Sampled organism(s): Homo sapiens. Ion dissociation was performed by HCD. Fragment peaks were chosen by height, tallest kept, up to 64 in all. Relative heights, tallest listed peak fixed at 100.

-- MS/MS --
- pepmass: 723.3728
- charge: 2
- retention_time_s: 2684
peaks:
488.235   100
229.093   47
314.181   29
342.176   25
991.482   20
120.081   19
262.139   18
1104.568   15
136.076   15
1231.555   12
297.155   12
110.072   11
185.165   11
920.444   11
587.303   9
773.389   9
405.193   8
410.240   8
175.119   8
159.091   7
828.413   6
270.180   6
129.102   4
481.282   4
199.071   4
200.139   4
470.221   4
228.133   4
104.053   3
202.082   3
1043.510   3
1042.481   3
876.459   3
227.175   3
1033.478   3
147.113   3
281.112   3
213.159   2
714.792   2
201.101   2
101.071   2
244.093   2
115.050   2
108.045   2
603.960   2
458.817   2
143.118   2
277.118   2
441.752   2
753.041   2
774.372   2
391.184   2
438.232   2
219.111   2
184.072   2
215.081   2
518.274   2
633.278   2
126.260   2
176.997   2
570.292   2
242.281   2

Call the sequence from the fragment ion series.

Neutral mass 1444.731 Da (precursor m/z 723.3728, 2+).

y ladder from the C-terminus, baseline water + proton = 19.018:
y1 147.113: +128.095 = K
y2 262.139: +115.026 = D
y3 391.184: +129.045 = E
y4 488.235: +97.051 = P
y5 587.303: +99.068 = V
y6 773.389: +186.086 = W
y7 920.444: +147.055 = F
y8 991.482: +71.038 = A
y9 1104.568: +113.086 = L/I
How far from the last y ion to MH+? 341.17 = a gap (residues unknown)

With a proton (1.007) as the starting point, the b ladder from the N-terminus reads:
b? 115.050: +114.043 = possibly N, or G + G
b? 229.093: +114.043 = N
b? 342.176: +113.083 = L/I

The steps fix {114.043}NLLAFWVPEDK, where a mass stands for residues that they leave open. Each L may be isoleucine.

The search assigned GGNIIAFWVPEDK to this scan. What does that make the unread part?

GG accounts for the 114.043 gap (calc. 114.043).
Its calculated mass is 1444.735 Da, and the precursor gives 1444.731.

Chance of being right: 0.99
Interpreted peaks: 115.050: b2+; 120.081: imm. F; 129.102: y1-H2O+; 147.113: y1+; 159.091: imm. W; 200.139: internal-NI-CO; 201.101: a3+; 219.111: internal-AF; 227.175: internal-II; 228.133: internal-NI; 229.093: b3+; 262.139: y2+; 314.181: a4+; 342.176: b4+; 391.184: y3+; 405.193: internal-AFW; 438.232: b5-NH3+; 470.221: y4-H2O+; 488.235: y4+; 518.274: internal-IAFW; 587.303: y5+; 773.389: y6+; 920.444: y7+; 991.482: y8+; 1104.568: y9+